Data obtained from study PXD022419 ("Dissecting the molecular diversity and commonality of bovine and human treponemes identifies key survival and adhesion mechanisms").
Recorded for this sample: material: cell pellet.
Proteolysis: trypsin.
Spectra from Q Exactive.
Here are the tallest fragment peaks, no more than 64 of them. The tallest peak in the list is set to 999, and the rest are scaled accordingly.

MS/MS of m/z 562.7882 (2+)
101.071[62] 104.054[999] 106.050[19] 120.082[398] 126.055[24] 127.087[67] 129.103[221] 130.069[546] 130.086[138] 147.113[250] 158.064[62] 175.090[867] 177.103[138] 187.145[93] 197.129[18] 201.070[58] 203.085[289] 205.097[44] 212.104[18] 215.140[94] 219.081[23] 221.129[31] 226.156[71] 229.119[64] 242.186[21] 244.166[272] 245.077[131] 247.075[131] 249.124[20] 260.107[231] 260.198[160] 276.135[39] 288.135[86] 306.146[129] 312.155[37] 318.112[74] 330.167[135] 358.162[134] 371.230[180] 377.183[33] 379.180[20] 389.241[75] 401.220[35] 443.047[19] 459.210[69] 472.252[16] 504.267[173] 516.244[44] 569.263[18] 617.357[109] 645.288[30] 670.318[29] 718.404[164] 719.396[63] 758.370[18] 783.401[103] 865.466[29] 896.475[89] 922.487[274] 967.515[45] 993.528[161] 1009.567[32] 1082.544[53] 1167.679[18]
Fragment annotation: {"147.113": "y1 +K", "260.198": "y2 +L", "389.241": "y3 +E", "504.267": "y4 +D", "617.357": "y5 +L", "718.404": "y6 +T", "865.466": "y7 +F", "922.487": "y8 +G", "993.528": "y9 +A", "203.085": "b2 +MA", "260.107": "b3 +G", "129.103": "y1-H2O", "130.086": "y1-NH3", "242.186": "y2-H2O", "371.230": "y3-H2O", "175.090": "a2", "177.103": "int(GF-CO)", "187.145": "int(TL-CO)", "197.129": "int(TL-H2O)", "205.097": "int(GF)", "215.140": "int(TL)", "221.129": "int(FT-CO)", "229.119": "int(LD)", "245.077": "int(DE)", "249.124": "int(FT)", "276.135": "int(AGF)", "288.135": "int(GFT-H2O)", "306.146": "int(GFT)", "312.155": "int(TLD-H2O)", "330.167": "int(TLD)", "358.162": "int(LDE)", "377.183": "int(AGFT)", "459.210": "int(TLDE)", "104.054": "Imm-M", "120.082": "Imm-F"}
Ranked matches:
- MAGFTLDELK (99%)
Modified residues: none
Molecular formula: C50H81N11O16S
Cleavages seen: 9 of 9
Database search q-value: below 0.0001
Residues whose order the peaks leave open: none